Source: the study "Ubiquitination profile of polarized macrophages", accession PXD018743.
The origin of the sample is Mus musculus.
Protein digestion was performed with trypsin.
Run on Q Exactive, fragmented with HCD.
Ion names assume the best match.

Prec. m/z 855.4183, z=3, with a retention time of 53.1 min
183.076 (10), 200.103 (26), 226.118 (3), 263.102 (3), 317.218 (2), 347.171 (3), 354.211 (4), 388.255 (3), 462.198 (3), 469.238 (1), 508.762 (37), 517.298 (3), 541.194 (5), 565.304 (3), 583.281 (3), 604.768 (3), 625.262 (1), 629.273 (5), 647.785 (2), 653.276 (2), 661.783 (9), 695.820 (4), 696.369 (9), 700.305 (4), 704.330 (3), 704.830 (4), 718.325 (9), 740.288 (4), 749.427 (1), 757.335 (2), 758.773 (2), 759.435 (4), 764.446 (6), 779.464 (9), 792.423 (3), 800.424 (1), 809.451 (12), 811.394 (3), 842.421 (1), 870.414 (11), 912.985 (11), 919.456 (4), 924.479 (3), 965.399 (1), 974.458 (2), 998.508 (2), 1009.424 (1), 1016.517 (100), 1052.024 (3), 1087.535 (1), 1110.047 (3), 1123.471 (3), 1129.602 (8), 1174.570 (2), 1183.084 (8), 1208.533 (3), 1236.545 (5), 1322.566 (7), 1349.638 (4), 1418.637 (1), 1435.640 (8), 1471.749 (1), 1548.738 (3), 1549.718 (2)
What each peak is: 183.076 -> b2-NH3, 200.103 -> b2, 226.118 -> int PQ, 263.102 -> int FD, 317.218 -> y3, 347.171 -> b3, 354.211 -> int PQK, 388.255 -> y4, 462.198 -> b4, 469.238 -> int DPQK, 508.762 -> y8^2+, 517.298 -> y5, 541.194 -> int FDYD, 565.304 -> y9^2+, 583.281 -> int PQKDN, 604.768 -> b10^2+, 625.262 -> b5, 629.273 -> int PC[+57.0215]K[+114.0429]E, 653.276 -> b11-NH3^2+, 661.783 -> b11^2+, 696.369 -> int PQKDNL, 700.305 -> int PC[+57.0215]K[+114.0429]EA, 718.325 -> b12^2+, 740.288 -> b6, 759.435 -> y6, 800.424 -> y13^2+, 912.985 -> y15^2+, 965.399 -> b8, 998.508 -> y8-H2O, 1016.517 -> y8, 1052.024 -> y17^2+, 1129.602 -> y9, 1174.570 -> y19-NH3^2+, 1183.084 -> y19^2+, 1322.566 -> b11, 1435.640 -> b12, 1471.749 -> y12, 1548.738 -> b13
Peptide: AQFDYDPQKDNLIPC[+57.0215]K[+114.0429]EAGLK
Confidence: 99%
Elemental formula: C112H174N30O37S
Monoisotopic mass: 2563.2377 Da
Error: -1.8 ppm
Explained intensity: 77%
Organism: Mus musculus
Measured neutral mass: 2563.233 Da